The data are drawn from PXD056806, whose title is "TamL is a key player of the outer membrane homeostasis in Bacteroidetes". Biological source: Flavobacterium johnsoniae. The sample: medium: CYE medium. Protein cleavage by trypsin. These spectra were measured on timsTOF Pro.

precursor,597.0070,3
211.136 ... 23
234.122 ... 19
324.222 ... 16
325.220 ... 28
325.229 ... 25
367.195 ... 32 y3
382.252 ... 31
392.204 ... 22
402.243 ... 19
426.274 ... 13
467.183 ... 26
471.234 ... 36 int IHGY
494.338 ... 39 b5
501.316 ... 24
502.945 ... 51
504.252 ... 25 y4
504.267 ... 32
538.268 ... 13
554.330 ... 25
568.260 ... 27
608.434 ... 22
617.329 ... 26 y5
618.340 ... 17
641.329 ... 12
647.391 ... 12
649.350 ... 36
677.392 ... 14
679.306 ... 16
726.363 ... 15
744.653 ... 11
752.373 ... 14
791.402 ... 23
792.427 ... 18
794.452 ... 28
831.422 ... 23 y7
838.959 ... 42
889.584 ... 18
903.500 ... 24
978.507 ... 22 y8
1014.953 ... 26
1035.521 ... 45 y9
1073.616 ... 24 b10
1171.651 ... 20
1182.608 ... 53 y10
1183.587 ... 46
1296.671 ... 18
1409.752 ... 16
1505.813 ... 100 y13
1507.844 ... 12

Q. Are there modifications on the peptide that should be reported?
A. No, nothing to report.

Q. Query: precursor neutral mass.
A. 1787.999 Da; that is (m/z − 1.00728) times 3.

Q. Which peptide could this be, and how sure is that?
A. LGIPLIFGFDVIHGYK
Reliability: 99%

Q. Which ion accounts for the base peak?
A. m/z 1505.813 is due to y13, that is, the last 13 residues (PLIFGFDVIHGYK), charge 1+.